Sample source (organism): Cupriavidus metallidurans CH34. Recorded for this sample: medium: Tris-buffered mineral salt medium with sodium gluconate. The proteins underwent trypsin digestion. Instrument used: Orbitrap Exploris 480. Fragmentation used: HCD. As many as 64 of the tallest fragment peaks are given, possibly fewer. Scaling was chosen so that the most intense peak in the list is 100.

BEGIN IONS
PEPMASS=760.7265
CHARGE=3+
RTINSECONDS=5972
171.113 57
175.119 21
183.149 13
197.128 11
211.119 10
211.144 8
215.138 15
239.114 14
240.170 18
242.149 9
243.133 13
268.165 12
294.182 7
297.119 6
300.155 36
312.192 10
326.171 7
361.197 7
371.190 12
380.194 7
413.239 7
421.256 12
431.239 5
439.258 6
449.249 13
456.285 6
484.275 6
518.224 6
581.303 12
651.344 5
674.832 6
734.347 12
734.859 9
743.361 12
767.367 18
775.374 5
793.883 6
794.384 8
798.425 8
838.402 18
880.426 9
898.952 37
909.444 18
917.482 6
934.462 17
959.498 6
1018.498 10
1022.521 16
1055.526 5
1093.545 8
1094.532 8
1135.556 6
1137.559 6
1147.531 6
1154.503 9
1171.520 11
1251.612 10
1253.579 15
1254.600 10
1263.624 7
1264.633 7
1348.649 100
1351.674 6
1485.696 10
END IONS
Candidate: GLELAPITHPNDLAAGETASFR (confidence 99%)
Modifications: none
Molecular formula: C100H158N28O33
From protein: DUF4198 domain-containing protein (Rmet_5638, Q1LBH9)
Taxon: Cupriavidus metallidurans
Precursor neutral mass: 2279.158 Da
Peak identities: 171.11 [b2+]; 175.12 [y1+]; 183.15 [int PI-CO]; 197.13 [int IT-H2O]; 211.12 [int TH-CO]; 211.14 [int PI]; 215.14 [int IT]; 239.11 [int TH]; 243.13 [int LE]; 294.18 [int PIT-H2O]; 300.16 [b3+]; 312.19 [int PIT]; 371.19 [int DLAA]; 413.24 [b4+]; 449.25 [int PITH]; 484.28 [b5+]; 581.30 [y5+]; 674.83 [y13++]; 734.35 [y14-H2O++]; 743.36 [y14++]; 767.37 [y7+]; 793.88 [y15++]; 794.38 [y15++ 13C]; 838.40 [y8+]; 898.95 [y17++]; 909.44 [y9+]; 934.46 [y18++]; 1022.52 [y10+]; 1055.53 [y20++]; 1137.56 [y11+]; 1251.61 [y12+]; 1348.65 [y13+]; 1485.70 [y14+]